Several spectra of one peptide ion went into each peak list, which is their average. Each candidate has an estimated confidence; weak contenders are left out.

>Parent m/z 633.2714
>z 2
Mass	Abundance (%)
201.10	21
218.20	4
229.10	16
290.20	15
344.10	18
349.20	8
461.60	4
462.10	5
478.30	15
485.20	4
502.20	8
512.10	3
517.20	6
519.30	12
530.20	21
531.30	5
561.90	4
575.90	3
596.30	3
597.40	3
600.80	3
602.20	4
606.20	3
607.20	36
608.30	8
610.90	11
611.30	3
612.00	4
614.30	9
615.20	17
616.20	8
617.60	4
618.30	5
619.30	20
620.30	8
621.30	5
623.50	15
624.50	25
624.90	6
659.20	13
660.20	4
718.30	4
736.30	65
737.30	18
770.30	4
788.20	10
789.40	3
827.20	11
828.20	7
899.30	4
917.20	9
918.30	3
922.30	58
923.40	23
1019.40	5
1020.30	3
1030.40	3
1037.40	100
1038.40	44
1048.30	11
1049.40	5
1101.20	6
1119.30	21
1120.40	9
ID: DLDWEEEMAK
Posterior probability: 99%
Modifications: none
Bond coverage: 9 of 9
Protein match: Acyl-CoA synthetase short-chain family member 3, mitochondrial (Acss3, A0A0G2K047)
Residues: 266-275
Organism: Rattus norvegicus
Order not shown by the fragments: none
Peaks accounted for: 201.10 [a2 or y2-NH3], 218.20 [y2], 229.10 [b2], 344.10 [b3], 349.20 [y3], 478.30 [y4], 502.20 [a4], 512.10 [b4-H2O], 519.30 [y8++], 530.20 [b4], 531.30 [b4 iso1], 575.90 [y9++], 607.20 [y5], 608.30 [y5 iso1], 624.50 [p-H2O++], 659.20 [b5], 660.20 [b5 iso1], 718.30 [y6-H2O], 736.30 [y6], 737.30 [y6 iso1], 770.30 [b6-H2O], 788.20 [b6], 899.30 [b7-H2O], 917.20 [b7], 918.30 [b7 iso1], 922.30 [y7], 923.40 [y7 iso1], 1019.40 [y8-H2O], 1030.40 [b8-H2O], 1037.40 [y8], 1038.40 [y8 iso1], 1048.30 [b8], 1049.40 [b8 iso1], 1119.30 [b9], 1120.40 [b9 iso1]

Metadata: Source species: Rattus norvegicus. Which fragmentation method? CID. Fragment masses are of low resolution, good to about 0.5 m/z.